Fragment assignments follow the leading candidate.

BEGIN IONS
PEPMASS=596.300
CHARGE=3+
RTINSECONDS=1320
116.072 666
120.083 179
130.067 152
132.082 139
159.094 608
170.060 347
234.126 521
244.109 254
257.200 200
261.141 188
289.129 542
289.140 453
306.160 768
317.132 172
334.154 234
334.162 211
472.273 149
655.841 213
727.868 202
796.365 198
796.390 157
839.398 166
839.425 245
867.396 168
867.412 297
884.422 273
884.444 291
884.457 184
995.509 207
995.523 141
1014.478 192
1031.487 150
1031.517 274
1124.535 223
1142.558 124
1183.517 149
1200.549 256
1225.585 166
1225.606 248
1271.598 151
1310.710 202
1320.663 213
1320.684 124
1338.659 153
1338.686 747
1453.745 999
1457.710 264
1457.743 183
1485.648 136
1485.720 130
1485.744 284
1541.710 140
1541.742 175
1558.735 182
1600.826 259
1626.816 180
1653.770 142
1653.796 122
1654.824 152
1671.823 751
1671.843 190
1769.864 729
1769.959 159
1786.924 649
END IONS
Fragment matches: y(13)+ (1453.745); a(2)+ (306.160); b(14)+ (1671.823); y(1)+ (116.072); Imm-W (159.094); b(12)+ (1457.710); y(14)+ (1600.826); b(10)+ (1200.549); b(2)+ (334.154); b(13)+ (1558.735); Imm-F (120.083); b(6)-H2O+ (839.398); b(14)-NH3+ (1654.824); int KETI (472.273); b(10)-NH3+ (1183.517); b(13)-NH3+ (1541.710); b(14)-H2O+ (1653.796)
Best match: WFGFYRSGQAKETIP, probability 90%
Molecular formula: C85H119N21O22
Theoretical neutral mass: 1785.8839 Da
Bond coverage: 6 of 14
Order not shown by the fragments: G3-A10, K11-E12

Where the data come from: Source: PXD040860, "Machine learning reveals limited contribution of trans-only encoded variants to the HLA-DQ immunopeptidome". Sample organism: Homo sapiens. Experimental condition: run type: fraction series; strain: IHW09090; material: HLA-homozygous B lymphoblastoid cells; medium: RPMI with 15% fetal bovine serum and sodium pyruvate; extract: HLA-DQ-bound peptides (SPVL3 antibody affinity eluate); fraction: RP-HPLC fraction 23. The workflow contained no protease digestion step. Source instrument: TripleTOF 5600.